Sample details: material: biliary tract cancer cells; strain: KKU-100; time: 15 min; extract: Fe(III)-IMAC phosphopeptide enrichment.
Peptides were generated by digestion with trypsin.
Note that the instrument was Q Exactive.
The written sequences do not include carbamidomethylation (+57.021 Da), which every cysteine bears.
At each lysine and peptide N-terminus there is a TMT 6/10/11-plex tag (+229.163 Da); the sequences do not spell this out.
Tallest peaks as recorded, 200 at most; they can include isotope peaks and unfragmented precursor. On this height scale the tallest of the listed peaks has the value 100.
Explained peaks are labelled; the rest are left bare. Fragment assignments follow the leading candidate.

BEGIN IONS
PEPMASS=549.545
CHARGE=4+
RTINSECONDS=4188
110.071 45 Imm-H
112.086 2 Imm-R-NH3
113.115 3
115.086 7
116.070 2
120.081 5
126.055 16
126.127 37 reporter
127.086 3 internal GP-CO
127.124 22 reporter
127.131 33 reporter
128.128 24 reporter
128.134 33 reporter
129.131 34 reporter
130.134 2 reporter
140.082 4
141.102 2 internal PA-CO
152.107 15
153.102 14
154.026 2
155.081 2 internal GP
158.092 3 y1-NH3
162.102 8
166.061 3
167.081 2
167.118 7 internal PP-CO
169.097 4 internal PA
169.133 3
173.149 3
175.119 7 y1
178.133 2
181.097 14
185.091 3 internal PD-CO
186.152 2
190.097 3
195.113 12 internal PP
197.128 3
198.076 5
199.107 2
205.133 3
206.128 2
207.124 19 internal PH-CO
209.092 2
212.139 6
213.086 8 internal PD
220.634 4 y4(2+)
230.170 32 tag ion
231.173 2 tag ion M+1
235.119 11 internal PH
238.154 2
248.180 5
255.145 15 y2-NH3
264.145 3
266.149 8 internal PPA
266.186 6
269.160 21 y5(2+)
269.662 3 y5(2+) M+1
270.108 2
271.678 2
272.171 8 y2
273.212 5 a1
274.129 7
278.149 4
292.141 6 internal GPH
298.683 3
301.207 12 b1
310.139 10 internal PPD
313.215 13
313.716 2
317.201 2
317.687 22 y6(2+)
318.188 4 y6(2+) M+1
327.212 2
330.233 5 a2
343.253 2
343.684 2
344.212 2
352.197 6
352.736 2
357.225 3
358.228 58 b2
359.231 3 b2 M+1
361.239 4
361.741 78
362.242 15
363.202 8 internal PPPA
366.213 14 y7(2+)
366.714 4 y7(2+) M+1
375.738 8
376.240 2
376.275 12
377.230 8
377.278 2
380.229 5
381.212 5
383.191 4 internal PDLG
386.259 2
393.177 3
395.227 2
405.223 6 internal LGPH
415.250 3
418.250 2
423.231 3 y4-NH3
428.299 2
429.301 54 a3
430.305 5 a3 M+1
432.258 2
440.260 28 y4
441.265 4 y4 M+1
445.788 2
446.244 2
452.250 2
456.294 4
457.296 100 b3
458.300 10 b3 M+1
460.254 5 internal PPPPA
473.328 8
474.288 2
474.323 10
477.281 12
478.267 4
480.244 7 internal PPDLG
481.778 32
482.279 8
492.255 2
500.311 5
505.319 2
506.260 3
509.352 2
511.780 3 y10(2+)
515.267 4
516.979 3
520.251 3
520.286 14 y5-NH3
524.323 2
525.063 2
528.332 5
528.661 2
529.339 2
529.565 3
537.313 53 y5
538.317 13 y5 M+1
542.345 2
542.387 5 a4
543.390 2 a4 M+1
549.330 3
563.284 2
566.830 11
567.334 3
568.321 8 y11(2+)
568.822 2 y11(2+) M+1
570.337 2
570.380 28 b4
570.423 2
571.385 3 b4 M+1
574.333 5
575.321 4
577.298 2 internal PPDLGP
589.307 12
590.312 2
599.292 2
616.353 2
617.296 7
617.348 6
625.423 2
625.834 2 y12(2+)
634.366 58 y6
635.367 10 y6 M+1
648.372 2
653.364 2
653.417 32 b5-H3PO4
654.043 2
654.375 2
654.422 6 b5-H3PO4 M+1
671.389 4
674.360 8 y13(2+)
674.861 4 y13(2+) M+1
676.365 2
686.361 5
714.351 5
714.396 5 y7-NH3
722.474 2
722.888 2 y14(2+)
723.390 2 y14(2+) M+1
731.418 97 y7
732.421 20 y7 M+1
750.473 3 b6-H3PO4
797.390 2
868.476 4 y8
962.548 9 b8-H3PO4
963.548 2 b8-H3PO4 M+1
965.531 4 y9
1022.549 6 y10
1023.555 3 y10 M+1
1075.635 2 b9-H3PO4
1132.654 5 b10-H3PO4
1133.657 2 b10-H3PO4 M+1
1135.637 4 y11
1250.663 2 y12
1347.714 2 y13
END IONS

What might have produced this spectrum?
{"AGVLT[+79.9663]PPDLGPHPPPPAPR": 0.99}